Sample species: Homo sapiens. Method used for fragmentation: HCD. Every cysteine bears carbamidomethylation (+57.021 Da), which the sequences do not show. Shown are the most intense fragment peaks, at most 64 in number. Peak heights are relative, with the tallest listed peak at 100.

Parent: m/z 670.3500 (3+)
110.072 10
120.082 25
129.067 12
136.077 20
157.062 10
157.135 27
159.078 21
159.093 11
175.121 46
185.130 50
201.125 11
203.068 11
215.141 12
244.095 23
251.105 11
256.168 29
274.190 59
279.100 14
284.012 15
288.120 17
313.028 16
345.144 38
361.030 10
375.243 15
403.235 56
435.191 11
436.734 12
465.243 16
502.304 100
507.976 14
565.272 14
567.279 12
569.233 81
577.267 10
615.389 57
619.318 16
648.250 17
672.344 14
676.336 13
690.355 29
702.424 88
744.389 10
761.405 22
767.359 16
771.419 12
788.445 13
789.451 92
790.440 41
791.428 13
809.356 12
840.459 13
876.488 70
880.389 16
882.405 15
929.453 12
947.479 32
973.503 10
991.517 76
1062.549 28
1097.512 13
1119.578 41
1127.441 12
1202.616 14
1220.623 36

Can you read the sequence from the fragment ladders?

With m/z 670.3500 and charge 3+, the precursor has a neutral mass of 2008.028 Da.

y series from the C-terminal end, starting value H2O + H+ (19.018):
y1 175.121: +156.103 = R
y2 274.190: +99.069 = V
y4 502.304: +228.114 = a gap that may be D + L/I, or E + V (this step gives no order)
y5 615.389: +113.085 = L/I
y6 702.424: +87.035 = S
y7 789.451: +87.027 = S
y8 876.488: +87.037 = S
y9 991.517: +115.029 = D
y10 1062.549: +71.032 = A
y11 1119.578: +57.029 = G
y12 1220.623: +101.045 = T
Subtract the last y ion from the whole peptide (MH+): 788.41 = an unresolved gap

The b-ion series, read from the N-terminus, with a start of 1.007 (one proton):
b2 185.130: +184.123 = a gap that may be A + L/I (this step gives no order)
b3 256.168: +71.038 = A
b4 403.235: +147.067 = F
b6 619.318: +216.083 = a gap that may be D + T, or E + S (this step gives no order)
b7 690.355: +71.037 = A

Joining the ladders at b 690.355 and y 1220.623: 99.06 = V

Sequence with mass gaps: <gap 184.123>AF<gap 216.083>AVTGADSSSL<gap 228.114>VR. Mass does not tell L from I, so L stands for either.

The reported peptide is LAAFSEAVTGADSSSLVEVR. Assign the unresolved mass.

- LA: calculated 184.121, observed 184.123
- SE: calculated 216.075, observed 216.083
- VE: calculated 228.111, observed 228.114
Whole peptide: calculated 2008.011 Da, measured 2008.028.

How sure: almost certain, 99%
Peak assignments: 175.121 = y1, 274.190 = y2, 502.304 = y4, 615.389 = y5, 702.424 = y6, 789.451 = y7, 876.488 = y8, 991.517 = y9, 1062.549 = y10, 1119.578 = y11, 1220.623 = y12, 185.130 = b2, 256.168 = b3, 403.235 = b4, 619.318 = b6, 690.355 = b7, 973.503 = y9-H2O, 1202.616 = y12-H2O, 672.344 = b7-H2O, 771.419 = b8-H2O, 157.135 = a2, 375.243 = a4, 129.067 = internal GA, 159.078 = internal TG, 201.125 = internal VT, 203.068 = internal DS, 244.095 = internal GAD, 288.120 = internal SEA, 345.144 = internal TGAD, 435.191 = internal AFSE, 120.082 = F immonium